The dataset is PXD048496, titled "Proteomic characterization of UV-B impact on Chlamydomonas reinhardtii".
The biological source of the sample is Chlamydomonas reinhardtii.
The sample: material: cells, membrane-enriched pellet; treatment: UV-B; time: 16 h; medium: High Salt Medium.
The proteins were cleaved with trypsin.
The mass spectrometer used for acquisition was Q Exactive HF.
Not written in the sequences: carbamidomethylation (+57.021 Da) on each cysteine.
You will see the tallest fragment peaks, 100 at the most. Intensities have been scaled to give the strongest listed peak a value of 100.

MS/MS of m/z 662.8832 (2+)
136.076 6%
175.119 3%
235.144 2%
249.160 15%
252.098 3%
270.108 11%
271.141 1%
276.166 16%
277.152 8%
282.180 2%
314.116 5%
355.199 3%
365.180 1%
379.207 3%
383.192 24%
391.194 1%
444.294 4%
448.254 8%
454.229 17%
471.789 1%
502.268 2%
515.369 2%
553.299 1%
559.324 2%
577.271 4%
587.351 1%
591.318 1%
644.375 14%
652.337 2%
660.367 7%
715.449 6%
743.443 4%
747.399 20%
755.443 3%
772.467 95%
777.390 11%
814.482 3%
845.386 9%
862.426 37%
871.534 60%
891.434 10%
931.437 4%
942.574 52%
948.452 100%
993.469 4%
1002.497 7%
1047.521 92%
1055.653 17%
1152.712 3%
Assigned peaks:
* 515.369 = y4
* 715.449 = y6
* 772.467 = y7
* 871.534 = y8
* 942.574 = y9
* 471.789 = y9 2+
* 1055.653 = y10
* 1152.712 = y11
* 270.108 = b3
* 383.192 = b4
* 454.229 = b5
* 553.299 = b6
* 755.443 = y7-NH3
* 252.098 = b3-H2O
* 365.180 = b4-H2O
* 355.199 = a4
* 282.180 = int. PLA
Sequences that fit: {"(+27.99)-GSPLAVGAEIVRK": "75%", "GS(+27.99)PLAVGAEIVRK": "5%"}
From protein: Mitochondrial substrate carrier protein (CHLRE_16g672650v5, A0A2K3CVN0)
Neutral mass: 1323.752 Da